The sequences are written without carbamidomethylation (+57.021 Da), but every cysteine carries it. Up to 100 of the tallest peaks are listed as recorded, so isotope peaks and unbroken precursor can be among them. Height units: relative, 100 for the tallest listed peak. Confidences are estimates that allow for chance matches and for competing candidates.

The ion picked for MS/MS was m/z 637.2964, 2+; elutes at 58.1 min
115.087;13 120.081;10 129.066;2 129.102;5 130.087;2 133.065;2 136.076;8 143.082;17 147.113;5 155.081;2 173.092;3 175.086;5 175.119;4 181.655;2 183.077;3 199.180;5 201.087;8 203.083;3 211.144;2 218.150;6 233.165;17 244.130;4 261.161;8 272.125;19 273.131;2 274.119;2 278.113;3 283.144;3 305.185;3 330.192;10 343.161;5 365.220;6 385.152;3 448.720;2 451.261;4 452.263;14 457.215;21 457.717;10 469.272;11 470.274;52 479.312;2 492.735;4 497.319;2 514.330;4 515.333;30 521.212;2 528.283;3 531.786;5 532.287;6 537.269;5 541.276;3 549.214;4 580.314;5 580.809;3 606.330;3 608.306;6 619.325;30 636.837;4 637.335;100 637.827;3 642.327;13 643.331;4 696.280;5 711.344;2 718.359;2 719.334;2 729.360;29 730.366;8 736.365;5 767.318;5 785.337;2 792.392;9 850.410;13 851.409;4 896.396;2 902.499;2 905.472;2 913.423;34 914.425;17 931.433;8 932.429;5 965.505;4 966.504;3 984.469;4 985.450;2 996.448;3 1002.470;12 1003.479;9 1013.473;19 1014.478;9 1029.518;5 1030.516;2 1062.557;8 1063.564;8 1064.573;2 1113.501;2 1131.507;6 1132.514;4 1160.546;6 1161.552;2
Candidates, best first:
1) AAEAW[+15.9949]SGGYFAK [0.90]
Mods: oxidation on W5
Molecular formula: C59H80N14O18
Theoretical neutral mass: 1272.5775 Da
Mass error: +0.6 ppm
Cleavages seen: 9 of 11
Order not fixed by the main ion series: none
Fragment assignments:
  147.113 y1
  218.150 y2
  365.220 y3
  528.283 y4
  642.327 y6
  729.360 y7
  931.433 y8
  1002.470 y9
  1131.507 y10
  143.082 b2
  272.125 b3
  343.161 b4
  129.102 y1-18
  130.087 y1-17
  711.344 y7-18
  913.423 y8-18
  457.215 y8-18^2
  984.469 y9-18
  985.450 y9-17
  492.735 y9-18^2
  1113.501 y10-18
  115.087 a2
  244.130 a3
  278.113 int. GGY
  120.081 F immonium
  136.076 Y immonium
  273.131 b3+i
  457.717 y8-18^2+i
  643.331 y6+i
  730.366 y7+i
  914.425 y8-18+i
  932.429 y8+i
  1003.479 y9+i
  1132.514 y10+i

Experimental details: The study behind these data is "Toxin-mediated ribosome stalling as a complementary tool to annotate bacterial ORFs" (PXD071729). Source organism: Mycobacterium tuberculosis H37Rv. Enzymatic digestion was performed using trypsin. Instrument of acquisition: Orbitrap Eclipse.